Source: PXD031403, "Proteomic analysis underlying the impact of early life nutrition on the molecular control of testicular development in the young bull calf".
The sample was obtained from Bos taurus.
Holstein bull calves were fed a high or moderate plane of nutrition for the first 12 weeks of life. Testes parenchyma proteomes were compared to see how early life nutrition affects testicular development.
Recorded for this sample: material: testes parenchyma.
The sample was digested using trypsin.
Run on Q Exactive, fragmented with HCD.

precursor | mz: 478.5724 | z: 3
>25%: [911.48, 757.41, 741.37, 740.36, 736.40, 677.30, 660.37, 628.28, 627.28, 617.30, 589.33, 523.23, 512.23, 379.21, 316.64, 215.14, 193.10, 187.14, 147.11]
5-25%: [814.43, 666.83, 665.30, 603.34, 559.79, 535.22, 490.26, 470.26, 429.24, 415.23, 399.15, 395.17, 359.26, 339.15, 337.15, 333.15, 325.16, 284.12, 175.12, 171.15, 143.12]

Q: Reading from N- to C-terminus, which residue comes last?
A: It is lysine (K).

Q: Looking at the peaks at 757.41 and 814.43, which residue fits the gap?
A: The peaks are 57.02 apart, matching glycine (G) with residue mass 57.02.

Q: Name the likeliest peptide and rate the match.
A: AGEHQPGPADDLVK [99%]

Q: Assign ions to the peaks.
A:
  147.11 y1
  359.26 y3
  589.33 y5
  757.41 y7
  379.21 y7(2+)
  814.43 y8
  911.48 y9
  395.17 b4
  523.23 b5
  677.30 b7
  339.15 b7(2+)
  284.12 PAD internal
  399.15 PADD internal
  512.23 PADDL internal

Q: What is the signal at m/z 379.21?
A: Assignment for m/z 379.21: y7(2+), i.e. the last 7 residues (PADDLVK), charge 2+.

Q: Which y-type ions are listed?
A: y1, y3, y5, y7, y8 and y9.